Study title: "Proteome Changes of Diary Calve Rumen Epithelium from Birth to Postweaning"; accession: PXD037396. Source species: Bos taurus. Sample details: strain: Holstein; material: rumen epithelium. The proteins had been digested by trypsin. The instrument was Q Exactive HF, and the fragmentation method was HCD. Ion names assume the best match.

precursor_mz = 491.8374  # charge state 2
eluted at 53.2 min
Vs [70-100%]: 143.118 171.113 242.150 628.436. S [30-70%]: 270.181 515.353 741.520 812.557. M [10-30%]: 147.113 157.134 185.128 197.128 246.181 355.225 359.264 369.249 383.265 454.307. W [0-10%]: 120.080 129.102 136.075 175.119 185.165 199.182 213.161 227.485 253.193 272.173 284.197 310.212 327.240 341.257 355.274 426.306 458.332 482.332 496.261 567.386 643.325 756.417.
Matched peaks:
| m/z | ion |
|---|---|
| 147.113 | y(1) |
| 246.181 | y(2) |
| 359.264 | y(3) |
| 458.332 | y(4) |
| 515.353 | y(5) |
| 628.436 | y(6) |
| 741.520 | y(7) |
| 812.557 | y(8) |
| 171.113 | b(2) |
| 242.150 | b(3) |
| 129.102 | y(1)-H2O |
| 143.118 | a(2) |
| 157.134 | internal LA-CO |
| 185.128 | internal LA |
| 185.165 | internal VL-CO |
| 213.161 | internal VL |
| 270.181 | internal IGV |
| 284.197 | internal LIG |
| 369.249 | internal GVLV |
| 383.265 | internal LIGV |
Ranked matches:
  GLALIGVLVK: near certain
Calculated mass: 981.6587 Da | Precursor mass error: +1.6 ppm | Bonds covered: 8 of 9 | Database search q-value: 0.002 | Termini: one end was not made by the enzyme | Order not fixed by the main ion series: G1-L2